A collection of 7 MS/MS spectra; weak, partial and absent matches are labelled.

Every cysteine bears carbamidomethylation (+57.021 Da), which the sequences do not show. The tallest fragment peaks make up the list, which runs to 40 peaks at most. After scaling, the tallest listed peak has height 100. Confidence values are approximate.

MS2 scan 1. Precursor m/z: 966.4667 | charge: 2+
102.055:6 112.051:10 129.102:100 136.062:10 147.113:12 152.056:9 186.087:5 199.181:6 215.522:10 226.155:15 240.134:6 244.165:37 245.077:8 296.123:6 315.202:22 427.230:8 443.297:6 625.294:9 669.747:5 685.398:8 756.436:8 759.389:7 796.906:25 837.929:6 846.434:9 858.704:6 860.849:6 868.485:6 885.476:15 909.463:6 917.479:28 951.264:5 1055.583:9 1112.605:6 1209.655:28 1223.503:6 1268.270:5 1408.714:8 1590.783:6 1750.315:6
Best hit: AAVGQES[Phospho]PGGLEAGNAKAPK 0.99
Molecular formula: C78H131N24O31P
Share of listed intensity explained: 72%
Organism: Homo sapiens
Explained peaks: Imm-E = 102.055, y1-H2O = 129.102, y1 = 147.113, int. GQ = 186.087, y2-H2O = 226.155, y2 = 244.165, y3 = 315.202, b5 = 427.230, y4 = 443.297, b7-H3PO4 = 625.294, y7 = 685.398, y8 = 756.436, y17-H3PO4²⁺ = 796.906, y18-H3PO4²⁺ = 846.434, y9 = 885.476, precursor-H3PO4²⁺ = 917.479, y11 = 1055.583, y12 = 1112.605, y13 = 1209.655, b18-H3PO4 = 1590.783

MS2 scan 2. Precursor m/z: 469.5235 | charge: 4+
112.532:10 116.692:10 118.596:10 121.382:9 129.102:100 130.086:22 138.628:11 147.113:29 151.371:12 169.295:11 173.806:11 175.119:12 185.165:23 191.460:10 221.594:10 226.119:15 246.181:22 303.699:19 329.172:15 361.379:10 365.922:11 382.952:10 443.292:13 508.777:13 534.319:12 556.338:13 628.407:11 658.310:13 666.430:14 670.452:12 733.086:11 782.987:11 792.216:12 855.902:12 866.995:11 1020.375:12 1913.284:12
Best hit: unassigned

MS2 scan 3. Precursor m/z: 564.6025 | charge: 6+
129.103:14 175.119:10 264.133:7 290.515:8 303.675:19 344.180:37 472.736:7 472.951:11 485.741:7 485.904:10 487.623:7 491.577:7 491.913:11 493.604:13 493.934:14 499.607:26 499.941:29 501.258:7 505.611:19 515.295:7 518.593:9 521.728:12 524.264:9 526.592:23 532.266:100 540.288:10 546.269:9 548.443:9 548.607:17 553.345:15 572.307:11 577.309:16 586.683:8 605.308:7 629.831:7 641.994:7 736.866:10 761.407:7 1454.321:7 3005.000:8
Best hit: not identified

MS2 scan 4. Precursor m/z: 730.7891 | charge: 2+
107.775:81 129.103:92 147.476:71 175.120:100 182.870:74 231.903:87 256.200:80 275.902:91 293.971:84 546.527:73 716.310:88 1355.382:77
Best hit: no reliable match

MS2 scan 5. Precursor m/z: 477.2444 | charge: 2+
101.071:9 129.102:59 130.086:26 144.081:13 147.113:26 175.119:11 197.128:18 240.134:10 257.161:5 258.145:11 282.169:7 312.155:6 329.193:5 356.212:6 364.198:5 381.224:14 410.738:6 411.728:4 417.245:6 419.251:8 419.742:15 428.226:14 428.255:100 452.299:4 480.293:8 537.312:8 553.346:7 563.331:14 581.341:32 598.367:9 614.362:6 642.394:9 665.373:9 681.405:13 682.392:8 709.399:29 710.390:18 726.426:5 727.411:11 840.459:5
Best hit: RTAVTT[Phospho]PK 0.55; or RTAVT[Phospho]TPK 0.40
Organism: Homo sapiens
Explained peaks (top candidate): y1-H2O = 129.102, y1-NH3 = 130.086, y1 = 147.113, b3-NH3 = 312.155, b3 = 329.193, b4 = 428.255, y6-H3PO4 = 598.367, b7-H3PO4 = 709.399

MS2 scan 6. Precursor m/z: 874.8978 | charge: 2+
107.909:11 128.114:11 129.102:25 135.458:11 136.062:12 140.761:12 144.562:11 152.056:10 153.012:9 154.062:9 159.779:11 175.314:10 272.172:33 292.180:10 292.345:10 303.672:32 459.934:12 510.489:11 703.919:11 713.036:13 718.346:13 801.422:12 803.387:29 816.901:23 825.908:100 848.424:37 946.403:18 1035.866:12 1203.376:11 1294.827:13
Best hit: none found

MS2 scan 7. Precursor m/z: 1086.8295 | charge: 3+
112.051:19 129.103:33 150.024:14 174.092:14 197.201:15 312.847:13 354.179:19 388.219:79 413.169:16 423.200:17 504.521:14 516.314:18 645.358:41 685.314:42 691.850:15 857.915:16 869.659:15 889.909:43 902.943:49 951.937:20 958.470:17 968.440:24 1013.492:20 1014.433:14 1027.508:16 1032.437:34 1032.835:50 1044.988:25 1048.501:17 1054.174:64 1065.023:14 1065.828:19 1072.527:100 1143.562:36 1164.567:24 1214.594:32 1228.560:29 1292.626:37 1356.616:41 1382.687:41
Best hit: none found

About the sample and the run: Organism of origin: Homo sapiens. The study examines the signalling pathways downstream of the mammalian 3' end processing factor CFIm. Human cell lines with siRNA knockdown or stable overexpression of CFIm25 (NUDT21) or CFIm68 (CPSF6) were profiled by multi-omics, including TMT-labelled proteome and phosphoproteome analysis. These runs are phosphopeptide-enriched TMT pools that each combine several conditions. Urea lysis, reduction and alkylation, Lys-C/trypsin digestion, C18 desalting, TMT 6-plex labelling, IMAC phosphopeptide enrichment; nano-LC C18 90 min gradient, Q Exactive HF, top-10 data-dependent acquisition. For these measurements the instrument was Q Exactive HF.